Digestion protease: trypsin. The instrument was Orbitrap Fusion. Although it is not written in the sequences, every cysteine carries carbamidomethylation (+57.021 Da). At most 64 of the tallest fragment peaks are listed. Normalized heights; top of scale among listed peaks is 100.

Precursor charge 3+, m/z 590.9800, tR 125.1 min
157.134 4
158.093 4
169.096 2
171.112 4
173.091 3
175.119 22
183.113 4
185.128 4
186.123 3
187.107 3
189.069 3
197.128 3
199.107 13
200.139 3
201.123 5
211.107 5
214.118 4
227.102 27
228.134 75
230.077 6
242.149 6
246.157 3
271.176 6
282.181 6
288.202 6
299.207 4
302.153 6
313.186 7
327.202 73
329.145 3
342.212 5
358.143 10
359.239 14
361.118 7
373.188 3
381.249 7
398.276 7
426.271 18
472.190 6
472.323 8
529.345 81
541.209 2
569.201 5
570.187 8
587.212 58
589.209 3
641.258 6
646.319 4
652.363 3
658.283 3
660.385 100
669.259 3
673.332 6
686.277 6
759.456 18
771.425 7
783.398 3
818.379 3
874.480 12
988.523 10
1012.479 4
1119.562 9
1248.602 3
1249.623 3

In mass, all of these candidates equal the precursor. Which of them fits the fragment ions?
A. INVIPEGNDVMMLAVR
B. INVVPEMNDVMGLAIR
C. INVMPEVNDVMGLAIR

B (INVVPEMNDVMGLAIR). Matched b and y ions per candidate: 3 for A, 18 for B and 13 for C.

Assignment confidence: 0.99
Matched peaks: int LA-CO 157.13, y(1)-NH3+ 158.09, int GL 171.11, y(1)+ 175.12, int LA 185.13, int NV-CO 186.12, int MG 189.07, int VP 197.13, int PE-CO 199.11, a(2)+ 200.14, b(2)-NH3+ 211.11, int NV 214.12, int PE 227.10, b(2)+ 228.13, int ND 230.08, int GLA 242.15, y(2)-NH3+ 271.18, y(2)+ 288.20, a(3)+ 299.21, int MGL 302.15, int NVV 313.19, b(3)+ 327.20, int NDV 329.15, y(3)-NH3+ 342.21, int PEM 358.14, y(3)+ 359.24, int MND 361.12, int MGLA 373.19, a(4)+ 398.28, b(4)+ 426.27, y(4)+ 472.32, y(5)+ 529.35, int PEMND 587.21, b(6)+ 652.36, y(6)+ 660.39, y(12)++ 673.33, int PEMNDV 686.28, y(7)+ 759.46, b(7)+ 783.40, y(8)+ 874.48, y(9)+ 988.52, b(9)+ 1012.48, y(10)+ 1119.56, y(11)+ 1248.60